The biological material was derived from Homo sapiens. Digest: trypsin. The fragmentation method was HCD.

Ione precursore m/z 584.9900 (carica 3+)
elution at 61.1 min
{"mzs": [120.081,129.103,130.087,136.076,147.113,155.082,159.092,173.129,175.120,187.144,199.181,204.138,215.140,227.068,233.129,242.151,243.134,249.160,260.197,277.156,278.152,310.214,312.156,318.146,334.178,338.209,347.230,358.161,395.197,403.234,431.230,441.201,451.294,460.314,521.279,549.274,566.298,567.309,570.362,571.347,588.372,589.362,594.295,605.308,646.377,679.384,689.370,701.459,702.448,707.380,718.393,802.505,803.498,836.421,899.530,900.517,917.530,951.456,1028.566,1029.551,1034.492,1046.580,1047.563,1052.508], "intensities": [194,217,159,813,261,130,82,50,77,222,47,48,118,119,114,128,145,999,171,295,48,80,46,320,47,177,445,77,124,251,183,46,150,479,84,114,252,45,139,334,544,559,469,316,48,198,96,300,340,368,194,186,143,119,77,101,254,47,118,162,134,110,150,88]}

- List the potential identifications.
  YLGPYLEDTLQLSLK (fairly confident, 90%)

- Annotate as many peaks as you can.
  a2 = 249.160; imm. Y = 136.076; y5 = 588.372; y4 = 460.314; b5 = 594.295; y3 = 347.230; b6 = 707.380; y5-NH3 = 571.347; int(GPY) = 318.146; y6 = 701.459; b2 = 277.156; y1 = 147.113; y8 = 917.530; a5 = 566.298; a4 = 403.234; int(TL-CO) = 187.144; y1-H2O = 129.103; a6 = 679.384; y7 = 802.505; b4 = 431.230; y2 = 260.197; y9-NH3 = 1029.551; y1-NH3 = 130.087; int(LE) = 243.134; y5-H2O = 570.362; b9-H2O = 1034.492; int(GP) = 155.082; int(LQ) = 242.151; b7 = 836.421; int(TL) = 215.140; y9-H2O = 1028.566; y9 = 1046.580; b6-H2O = 689.370; y8-H2O = 899.530; int(LED) = 358.161; b3 = 334.178; b8 = 951.456

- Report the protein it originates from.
  Ran-binding protein 6 (RANBP6, O60518), residues 258 to 272.

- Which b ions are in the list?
  b2, b3, b4, b5, b6, b7 and b8.